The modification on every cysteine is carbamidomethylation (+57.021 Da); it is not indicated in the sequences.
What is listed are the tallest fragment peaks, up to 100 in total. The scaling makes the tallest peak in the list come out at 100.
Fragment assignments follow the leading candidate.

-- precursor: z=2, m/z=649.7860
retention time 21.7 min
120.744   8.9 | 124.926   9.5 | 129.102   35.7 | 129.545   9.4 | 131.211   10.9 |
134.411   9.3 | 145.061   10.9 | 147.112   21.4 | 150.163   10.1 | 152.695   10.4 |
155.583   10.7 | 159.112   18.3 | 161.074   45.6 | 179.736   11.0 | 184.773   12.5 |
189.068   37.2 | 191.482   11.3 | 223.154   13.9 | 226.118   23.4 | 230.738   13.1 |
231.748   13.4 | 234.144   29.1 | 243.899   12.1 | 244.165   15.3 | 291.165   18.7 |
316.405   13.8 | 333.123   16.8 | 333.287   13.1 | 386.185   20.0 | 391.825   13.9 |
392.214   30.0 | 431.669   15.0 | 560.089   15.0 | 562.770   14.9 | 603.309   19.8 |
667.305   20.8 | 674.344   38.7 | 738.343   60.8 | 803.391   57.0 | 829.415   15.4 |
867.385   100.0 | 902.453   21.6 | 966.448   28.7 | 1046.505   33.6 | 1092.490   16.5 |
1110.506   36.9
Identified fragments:
ion	m/z
y1	147.112
y2	234.144
y3	291.165
y4	392.214
y6	667.305
y7	738.343
y8	867.385
y9	966.448
y11	1110.506
b2	189.068
b4	333.123
y1-H2O	129.102
y6-CH4SO	603.309
y7-CH4SO	674.344
y8-CH4SO	803.391
y9-CH4SO	902.453
y11-CH4SO	1046.505
y11-H2O	1092.490
a2	161.074
internal GS	145.061
Peptide candidates:
- GMGSVEAM[Oxidation]QTGSK | confident, 99%
Modifications: oxidation on M8
Formula: C50H87N15O21S2
Monoisotopic mass: 1297.5642 Da
Mass error: -5.2 ppm
Bonds covered: 9 of 12
From protein: Inosine-5'-monophosphate dehydrogenase (guaB, A5FHS6)
Position in protein: 390-402
Protein's organism: Flavobacterium johnsoniae

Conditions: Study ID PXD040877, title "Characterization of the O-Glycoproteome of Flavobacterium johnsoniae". Derived from Flavobacterium johnsoniae UW101. Sample conditions: strain: UW101; extract: SDS-PAGE gel bands, trypsin digest. enzyme=trypsin. Instrument for these spectra: Orbitrap Fusion Lumos.